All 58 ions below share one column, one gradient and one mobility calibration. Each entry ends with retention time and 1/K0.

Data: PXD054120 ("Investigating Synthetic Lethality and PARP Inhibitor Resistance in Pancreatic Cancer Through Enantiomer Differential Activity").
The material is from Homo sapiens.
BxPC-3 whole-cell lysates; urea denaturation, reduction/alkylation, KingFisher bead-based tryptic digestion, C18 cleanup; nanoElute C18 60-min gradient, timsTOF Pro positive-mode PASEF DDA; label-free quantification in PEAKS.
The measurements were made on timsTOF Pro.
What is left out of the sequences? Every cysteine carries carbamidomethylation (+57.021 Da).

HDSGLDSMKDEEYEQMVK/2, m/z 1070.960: 28.4 min, 1/K0 1.173
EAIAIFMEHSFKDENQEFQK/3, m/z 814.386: 38.5 min, 1/K0 0.978
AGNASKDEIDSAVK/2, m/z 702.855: 15.6 min, 1/K0 0.997
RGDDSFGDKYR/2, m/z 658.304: 13.7 min, 1/K0 0.919
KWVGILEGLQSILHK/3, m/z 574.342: 48.5 min, 1/K0 0.882
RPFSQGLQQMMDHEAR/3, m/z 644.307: 27.7 min, 1/K0 0.904
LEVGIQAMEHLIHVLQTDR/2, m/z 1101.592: 53.2 min, 1/K0 1.324
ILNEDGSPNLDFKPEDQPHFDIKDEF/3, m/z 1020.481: 43.7 min, 1/K0 1.007
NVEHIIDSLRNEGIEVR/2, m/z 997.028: 38.5 min, 1/K0 1.206
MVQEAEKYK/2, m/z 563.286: 13.6 min, 1/K0 0.898
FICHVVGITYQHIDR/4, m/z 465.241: 29.1 min, 1/K0 0.838
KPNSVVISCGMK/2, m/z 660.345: 18.2 min, 1/K0 0.951
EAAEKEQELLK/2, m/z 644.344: 17.9 min, 1/K0 0.986
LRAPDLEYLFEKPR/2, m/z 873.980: 39.1 min, 1/K0 1.112
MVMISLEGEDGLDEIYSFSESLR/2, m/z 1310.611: 59.2 min, 1/K0 1.325
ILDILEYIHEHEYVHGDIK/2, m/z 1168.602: 44.0 min, 1/K0 1.313
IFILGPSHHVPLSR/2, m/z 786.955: 30.2 min, 1/K0 1.091
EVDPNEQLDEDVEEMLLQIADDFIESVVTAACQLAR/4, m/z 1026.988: 59.0 min, 1/K0 1.187
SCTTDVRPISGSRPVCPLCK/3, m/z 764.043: 23.3 min, 1/K0 0.959
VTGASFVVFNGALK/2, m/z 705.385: 40.0 min, 1/K0 1.033
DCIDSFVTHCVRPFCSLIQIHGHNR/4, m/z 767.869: 41.3 min, 1/K0 0.984
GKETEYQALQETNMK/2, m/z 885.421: 22.4 min, 1/K0 1.067
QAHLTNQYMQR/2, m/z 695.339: 16.6 min, 1/K0 0.977
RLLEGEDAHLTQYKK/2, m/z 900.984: 19.5 min, 1/K0 1.125
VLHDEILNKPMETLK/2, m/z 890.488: 29.6 min, 1/K0 1.173
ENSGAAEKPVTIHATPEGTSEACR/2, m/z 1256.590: 19.0 min, 1/K0 1.212
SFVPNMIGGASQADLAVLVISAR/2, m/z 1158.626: 56.7 min, 1/K0 1.294
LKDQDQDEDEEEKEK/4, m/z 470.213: 8.1 min, 1/K0 0.764
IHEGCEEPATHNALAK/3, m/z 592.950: 14.6 min, 1/K0 0.873
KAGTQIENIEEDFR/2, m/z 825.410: 31.2 min, 1/K0 1.064
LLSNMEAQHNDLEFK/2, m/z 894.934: 30.3 min, 1/K0 1.151
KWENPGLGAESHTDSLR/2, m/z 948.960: 23.3 min, 1/K0 1.126
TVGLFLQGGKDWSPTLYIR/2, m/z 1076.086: 47.6 min, 1/K0 1.312
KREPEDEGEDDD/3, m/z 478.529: 7.8 min, 1/K0 0.716
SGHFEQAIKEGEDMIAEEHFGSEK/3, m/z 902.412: 38.8 min, 1/K0 1.101
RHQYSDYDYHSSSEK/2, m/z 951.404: 12.3 min, 1/K0 1.092
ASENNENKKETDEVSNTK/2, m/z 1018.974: 7.6 min, 1/K0 1.126
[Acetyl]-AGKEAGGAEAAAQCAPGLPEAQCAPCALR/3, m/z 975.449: 29.7 min, 1/K0 0.999
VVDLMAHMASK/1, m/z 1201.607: 26.8 min, 1/K0 1.212
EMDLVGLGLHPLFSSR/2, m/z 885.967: 48.8 min, 1/K0 1.145
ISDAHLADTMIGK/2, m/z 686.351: 27.0 min, 1/K0 1.002
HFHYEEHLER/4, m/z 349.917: 15.3 min, 1/K0 0.694
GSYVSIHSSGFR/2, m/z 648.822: 22.6 min, 1/K0 0.957
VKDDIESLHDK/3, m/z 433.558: 15.2 min, 1/K0 0.765
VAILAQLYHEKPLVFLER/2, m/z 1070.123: 46.4 min, 1/K0 1.316
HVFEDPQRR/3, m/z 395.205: 12.3 min, 1/K0 0.719
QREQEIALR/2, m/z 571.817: 16.0 min, 1/K0 0.907
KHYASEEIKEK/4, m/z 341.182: 9.7 min, 1/K0 0.705
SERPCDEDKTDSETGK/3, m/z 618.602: 7.7 min, 1/K0 0.838
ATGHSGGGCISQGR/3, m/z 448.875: 9.9 min, 1/K0 0.744
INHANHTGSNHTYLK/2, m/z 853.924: 7.5 min, 1/K0 1.079
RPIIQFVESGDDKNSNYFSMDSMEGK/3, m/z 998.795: 39.6 min, 1/K0 1.009
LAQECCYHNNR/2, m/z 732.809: 12.0 min, 1/K0 0.986
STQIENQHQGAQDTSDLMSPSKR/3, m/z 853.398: 19.8 min, 1/K0 0.977
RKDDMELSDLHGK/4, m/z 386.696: 16.0 min, 1/K0 0.734
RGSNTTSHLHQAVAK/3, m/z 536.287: 7.4 min, 1/K0 0.839
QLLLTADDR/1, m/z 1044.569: 27.7 min, 1/K0 1.165
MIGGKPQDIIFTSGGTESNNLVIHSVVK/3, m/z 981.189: 39.5 min, 1/K0 1.224